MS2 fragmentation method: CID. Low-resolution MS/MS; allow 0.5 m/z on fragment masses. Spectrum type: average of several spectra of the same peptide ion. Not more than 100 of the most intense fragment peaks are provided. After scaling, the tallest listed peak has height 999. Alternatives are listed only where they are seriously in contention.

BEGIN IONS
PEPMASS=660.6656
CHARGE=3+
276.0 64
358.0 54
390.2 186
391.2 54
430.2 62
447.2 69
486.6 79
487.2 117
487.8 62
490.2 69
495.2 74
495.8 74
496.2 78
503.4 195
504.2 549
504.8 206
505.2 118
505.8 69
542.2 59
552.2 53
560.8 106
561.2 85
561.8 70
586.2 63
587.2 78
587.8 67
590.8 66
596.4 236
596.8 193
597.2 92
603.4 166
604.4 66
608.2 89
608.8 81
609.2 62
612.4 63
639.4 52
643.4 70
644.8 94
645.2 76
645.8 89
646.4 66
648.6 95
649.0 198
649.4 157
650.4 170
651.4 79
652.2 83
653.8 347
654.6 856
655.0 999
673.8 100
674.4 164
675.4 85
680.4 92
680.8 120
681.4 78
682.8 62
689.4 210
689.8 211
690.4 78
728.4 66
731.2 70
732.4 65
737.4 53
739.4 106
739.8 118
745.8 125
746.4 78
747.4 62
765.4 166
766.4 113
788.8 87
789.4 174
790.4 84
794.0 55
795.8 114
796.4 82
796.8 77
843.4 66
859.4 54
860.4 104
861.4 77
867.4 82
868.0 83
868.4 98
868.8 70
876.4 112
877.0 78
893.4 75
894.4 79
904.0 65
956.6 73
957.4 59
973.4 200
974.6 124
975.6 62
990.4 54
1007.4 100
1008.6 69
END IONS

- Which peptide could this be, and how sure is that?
  LDFNLADAINQDFLNTR - 0.99

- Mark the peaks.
  prec-H2O+++ (655.0), y8++ (504.2), y11++ (653.8), y10++ (596.4), y12++ (689.4), y4 (503.4), y3 (390.2), b7 (789.4), y5 (650.4), y6 (765.4), b5 (603.4), b6 (674.4), b9++ (487.2), y7-NH3 or y15++ (876.4), y9++ (560.8), b13++ (739.4), b8 (860.4), b6 M+1 (675.4), b7 M+1 (790.4), b11++ (608.8), y5 M+1 (651.4), y7 (893.4), b4 (490.2), b5 M+1 (604.4), y3 M+1 (391.2)